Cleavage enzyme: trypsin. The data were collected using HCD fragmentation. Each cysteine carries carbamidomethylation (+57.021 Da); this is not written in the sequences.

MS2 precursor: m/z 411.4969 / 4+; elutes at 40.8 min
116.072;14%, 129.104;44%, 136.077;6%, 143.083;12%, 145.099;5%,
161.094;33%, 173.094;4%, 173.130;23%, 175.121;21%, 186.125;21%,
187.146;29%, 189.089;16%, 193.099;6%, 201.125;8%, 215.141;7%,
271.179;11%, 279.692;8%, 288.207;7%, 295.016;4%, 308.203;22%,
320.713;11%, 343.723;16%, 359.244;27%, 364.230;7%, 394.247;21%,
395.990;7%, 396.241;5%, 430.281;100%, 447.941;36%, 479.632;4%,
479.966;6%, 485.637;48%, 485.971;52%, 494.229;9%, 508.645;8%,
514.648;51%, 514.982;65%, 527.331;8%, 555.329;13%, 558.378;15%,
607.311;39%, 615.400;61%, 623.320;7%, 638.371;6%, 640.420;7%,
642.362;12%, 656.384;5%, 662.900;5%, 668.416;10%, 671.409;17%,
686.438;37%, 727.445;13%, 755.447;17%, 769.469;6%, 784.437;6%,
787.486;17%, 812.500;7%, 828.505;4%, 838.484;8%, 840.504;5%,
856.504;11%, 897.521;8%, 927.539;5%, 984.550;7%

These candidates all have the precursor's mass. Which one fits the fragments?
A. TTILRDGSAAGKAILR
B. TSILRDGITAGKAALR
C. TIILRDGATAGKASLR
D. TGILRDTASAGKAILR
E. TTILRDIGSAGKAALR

Answer: B, TSILRDGITAGKAALR.

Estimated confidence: very high
Matched peaks: 143.08 internal AA; 145.10 internal TA-28; 161.09 a2; 173.09 internal TA; 173.13 internal SI-28; 175.12 y1; 186.13 internal GK; 187.15 internal IT-28; 189.09 b2; 201.13 internal SI; 215.14 internal IT; 271.18 y2-17; 279.69 y5^2+; 288.21 y2; 308.20 y6^2+; 343.72 y7^2+; 359.24 y3; 394.25 y8^2+; 430.28 y4; 447.94 y13^3+; 485.64 y14^3+; 485.97 y14^3+ isotope; 514.65 y15^3+; 514.98 y15^3+ isotope; 558.38 y5; 615.40 y6; 662.90 y13-17^2+; 671.41 y13^2+; 686.44 y7; 769.47 y8-18; 787.49 y8; 828.51 a8; 838.48 b8-18; 856.50 b8